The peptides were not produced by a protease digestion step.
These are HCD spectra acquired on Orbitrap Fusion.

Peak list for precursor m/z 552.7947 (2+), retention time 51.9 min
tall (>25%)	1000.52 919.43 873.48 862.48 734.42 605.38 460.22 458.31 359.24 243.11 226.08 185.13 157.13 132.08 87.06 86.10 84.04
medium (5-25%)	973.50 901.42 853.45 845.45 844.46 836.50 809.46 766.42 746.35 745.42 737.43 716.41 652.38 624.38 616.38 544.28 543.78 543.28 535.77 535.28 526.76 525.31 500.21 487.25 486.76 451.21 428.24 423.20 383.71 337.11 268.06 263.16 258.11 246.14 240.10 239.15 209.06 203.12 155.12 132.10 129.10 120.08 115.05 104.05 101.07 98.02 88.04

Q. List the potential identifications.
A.
- NQQEFVRAL, high, 99%

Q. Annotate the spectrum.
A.
- y1 +L, 132.10
- y3 +RA, 359.24
- y4 +V, 458.31
- y5 +F, 605.38
- y6 +E, 734.42
- y7 +Q, 862.48
- b2 +NQ, 243.11
- b4 +QE, 500.21
- b6 +FV, 746.35
- b8^2 +RA, 487.25
- y2-18, 185.13
- y6-18, 716.41
- y7-18, 844.46
- y7-17, 845.45
- y8-18^2, 486.76
- b2-17, 226.08
- a1, 87.06
- precursor-18^2, 543.78
- precursor-17^2, 544.28
- QE-18 internal, 240.10
- QE internal, 258.11
- E-18 immonium, 84.04
- L/I immonium, 86.10
- Q immonium, 101.07
- F immonium, 120.08

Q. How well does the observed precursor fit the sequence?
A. Error in ppm: +2.3 (calculated m/z 552.7935).

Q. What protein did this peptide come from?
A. Small ribosomal subunit protein eS19 (RPS19, P39019), residues 10 to 18.

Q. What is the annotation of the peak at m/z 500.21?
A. The signal at m/z 500.21 corresponds to b4, namely the first 4 residues (NQQE), charge 1+.